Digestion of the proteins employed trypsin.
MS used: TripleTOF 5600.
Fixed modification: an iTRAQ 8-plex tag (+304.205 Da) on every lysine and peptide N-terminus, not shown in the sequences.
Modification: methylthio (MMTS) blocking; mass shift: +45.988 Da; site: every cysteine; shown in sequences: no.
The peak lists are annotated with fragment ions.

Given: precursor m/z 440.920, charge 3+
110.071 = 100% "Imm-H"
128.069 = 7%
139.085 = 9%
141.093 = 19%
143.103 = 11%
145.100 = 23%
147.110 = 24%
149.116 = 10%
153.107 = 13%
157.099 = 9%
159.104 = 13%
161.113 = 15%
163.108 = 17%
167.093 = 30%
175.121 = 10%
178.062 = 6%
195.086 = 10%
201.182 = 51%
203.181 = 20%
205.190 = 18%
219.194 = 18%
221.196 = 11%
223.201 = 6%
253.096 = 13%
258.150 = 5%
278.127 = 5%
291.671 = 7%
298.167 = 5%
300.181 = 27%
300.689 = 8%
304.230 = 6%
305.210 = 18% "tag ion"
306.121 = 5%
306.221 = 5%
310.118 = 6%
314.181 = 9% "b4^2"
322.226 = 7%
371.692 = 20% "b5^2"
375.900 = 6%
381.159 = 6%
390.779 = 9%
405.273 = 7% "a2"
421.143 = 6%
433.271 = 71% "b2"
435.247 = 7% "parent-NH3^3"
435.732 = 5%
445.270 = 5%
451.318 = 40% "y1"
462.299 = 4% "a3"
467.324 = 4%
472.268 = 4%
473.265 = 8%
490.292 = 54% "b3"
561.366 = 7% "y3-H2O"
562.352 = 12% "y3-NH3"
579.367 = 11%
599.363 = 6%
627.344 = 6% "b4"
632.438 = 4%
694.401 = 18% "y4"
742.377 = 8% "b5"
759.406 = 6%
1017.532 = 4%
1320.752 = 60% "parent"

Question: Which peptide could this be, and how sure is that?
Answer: AGGHDAGK
Reliability: confident

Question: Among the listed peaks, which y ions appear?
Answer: y1 and y4.

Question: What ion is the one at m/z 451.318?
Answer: m/z 451.318 is labelled y1, which refers to the last residue (K), charge 1+.

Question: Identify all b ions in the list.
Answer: b2, b3, b4 and b5.